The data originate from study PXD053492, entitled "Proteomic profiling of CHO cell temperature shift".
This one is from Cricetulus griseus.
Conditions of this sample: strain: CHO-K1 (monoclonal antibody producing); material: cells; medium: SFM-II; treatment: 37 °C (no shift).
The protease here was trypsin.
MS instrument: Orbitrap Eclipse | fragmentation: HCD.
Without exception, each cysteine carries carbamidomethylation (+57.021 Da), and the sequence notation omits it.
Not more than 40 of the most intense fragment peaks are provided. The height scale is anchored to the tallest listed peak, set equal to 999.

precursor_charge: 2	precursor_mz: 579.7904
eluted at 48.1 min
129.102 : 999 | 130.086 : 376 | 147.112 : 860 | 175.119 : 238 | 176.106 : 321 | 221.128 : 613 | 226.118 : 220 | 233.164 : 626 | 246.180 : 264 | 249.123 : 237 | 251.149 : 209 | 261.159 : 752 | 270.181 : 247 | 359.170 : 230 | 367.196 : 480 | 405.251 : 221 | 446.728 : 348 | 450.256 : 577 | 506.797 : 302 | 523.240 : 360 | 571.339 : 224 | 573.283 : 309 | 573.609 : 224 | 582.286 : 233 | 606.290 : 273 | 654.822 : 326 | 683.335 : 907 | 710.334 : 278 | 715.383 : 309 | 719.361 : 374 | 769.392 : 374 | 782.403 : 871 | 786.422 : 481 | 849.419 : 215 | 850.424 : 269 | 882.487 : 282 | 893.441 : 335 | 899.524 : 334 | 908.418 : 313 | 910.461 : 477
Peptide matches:
1. FTQVTSNSFK (99%)
Calculated mass: 1157.5717 Da | Bond coverage: 5 of 9 | Measured neutral mass: 1157.566 Da | Residues the ladder does not order: F1-T2, S6-F9
Ion assignments:
y1-H2O: 129.102
y1-NH3: 130.086
y1: 147.112
a2: 221.128
b2: 249.123
b3-H2O: 359.170
y8-H2O²⁺: 446.728
y5: 582.286
y6: 683.335
y7: 782.403
y8-NH3: 893.441
y8: 910.461